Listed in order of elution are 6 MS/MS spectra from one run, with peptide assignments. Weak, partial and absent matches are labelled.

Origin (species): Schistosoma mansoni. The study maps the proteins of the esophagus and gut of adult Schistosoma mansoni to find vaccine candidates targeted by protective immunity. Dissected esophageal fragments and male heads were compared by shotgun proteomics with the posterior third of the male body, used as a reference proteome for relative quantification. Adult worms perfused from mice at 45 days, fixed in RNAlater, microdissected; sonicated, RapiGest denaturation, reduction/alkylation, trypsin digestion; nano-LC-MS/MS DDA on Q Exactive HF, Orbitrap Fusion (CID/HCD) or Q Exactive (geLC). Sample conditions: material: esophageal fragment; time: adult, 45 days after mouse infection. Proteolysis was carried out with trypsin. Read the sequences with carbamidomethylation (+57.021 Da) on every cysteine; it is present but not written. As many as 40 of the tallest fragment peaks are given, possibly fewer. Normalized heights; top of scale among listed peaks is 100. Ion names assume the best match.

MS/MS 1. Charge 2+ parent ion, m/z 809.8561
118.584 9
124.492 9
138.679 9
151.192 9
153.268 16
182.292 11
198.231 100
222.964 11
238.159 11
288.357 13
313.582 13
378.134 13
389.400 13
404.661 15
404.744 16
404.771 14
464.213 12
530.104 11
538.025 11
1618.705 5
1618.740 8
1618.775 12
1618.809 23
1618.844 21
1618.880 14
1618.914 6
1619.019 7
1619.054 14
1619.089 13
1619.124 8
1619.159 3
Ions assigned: no assignments
Sequences that fit: none found
Neutral mass: 1617.698 Da

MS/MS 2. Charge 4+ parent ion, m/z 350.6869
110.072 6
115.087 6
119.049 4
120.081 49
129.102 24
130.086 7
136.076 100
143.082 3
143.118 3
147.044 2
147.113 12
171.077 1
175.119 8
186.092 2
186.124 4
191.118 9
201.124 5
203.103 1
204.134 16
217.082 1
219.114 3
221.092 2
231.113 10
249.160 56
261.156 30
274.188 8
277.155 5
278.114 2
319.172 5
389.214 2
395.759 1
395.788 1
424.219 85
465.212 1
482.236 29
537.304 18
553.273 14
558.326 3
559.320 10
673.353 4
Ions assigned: no assignments
Sequences that fit: unidentified
Neutral mass: 1398.718 Da

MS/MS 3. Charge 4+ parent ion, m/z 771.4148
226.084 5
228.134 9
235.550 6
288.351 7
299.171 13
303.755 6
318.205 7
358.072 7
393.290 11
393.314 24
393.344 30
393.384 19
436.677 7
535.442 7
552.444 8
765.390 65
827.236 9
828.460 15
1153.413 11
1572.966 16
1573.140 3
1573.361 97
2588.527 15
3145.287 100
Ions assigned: {"y6": 765.390, "b2": 228.134, "b8": 828.460}
Sequences that fit:
- NINKSLSALGNVINALVEGSSHVPYRDSK: 60%
Neutral mass: 3081.630 Da

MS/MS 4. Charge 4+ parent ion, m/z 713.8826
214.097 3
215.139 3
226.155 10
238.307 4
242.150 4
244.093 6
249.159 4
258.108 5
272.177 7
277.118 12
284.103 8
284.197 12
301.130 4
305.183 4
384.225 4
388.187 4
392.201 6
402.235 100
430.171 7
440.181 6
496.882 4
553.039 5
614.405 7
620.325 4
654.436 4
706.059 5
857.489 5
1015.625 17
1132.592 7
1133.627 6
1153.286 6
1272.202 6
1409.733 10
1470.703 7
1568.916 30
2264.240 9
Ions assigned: no assignments
Sequences that fit: not identified
Neutral mass: 2851.501 Da

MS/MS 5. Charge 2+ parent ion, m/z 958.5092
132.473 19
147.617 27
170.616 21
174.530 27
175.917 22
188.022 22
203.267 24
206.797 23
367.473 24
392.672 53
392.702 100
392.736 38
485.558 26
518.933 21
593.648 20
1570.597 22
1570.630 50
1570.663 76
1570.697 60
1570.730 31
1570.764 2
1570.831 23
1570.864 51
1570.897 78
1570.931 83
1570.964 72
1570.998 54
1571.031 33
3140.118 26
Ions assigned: no assignments
Sequences that fit: not identified
Neutral mass: 1915.004 Da

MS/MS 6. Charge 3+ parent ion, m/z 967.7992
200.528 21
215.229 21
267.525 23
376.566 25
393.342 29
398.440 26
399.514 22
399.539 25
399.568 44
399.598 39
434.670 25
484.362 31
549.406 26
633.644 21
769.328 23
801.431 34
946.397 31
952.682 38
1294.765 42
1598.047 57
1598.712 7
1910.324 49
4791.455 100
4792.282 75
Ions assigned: no assignments
Sequences that fit: unknown
Neutral mass: 2900.376 Da